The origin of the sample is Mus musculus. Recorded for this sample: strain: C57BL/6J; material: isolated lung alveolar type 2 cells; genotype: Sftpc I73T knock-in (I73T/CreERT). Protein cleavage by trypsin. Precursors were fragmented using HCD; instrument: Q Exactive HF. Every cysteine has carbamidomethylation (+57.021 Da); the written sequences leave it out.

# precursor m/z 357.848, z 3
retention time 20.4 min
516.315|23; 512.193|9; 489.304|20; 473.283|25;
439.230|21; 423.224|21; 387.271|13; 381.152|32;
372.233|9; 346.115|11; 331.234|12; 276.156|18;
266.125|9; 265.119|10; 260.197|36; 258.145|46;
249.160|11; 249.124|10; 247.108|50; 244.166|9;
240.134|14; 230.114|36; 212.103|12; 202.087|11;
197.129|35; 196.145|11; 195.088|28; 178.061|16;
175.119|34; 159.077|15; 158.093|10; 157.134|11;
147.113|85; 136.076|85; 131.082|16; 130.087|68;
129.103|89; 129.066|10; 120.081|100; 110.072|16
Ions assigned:
y(1) +K 147.113
y(2) +L 260.197
y(3) +A 331.234
y(5) +SA 489.304
y(9)^2 439.230
b(2) +GH 195.088
b(3) +A 266.125
b(4) +D 381.152
b(5) +M 512.193
y(1)-18 129.103
y(1)-17 130.087
int ASA-18 212.103
int ASA 230.114
H immonium 110.072
Sequences that fit: {"GHADMASAALK": 0.99}
Modified residues: none | Molecular formula: C44H74N14O15S | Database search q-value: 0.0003 | From protein: Glycerophosphodiester phosphodiesterase 1 (Gde1, Q9JL56) | Residues: 177-187 | Species: Mus musculus | Residues whose order the peaks leave open: G1-H2, S7-A8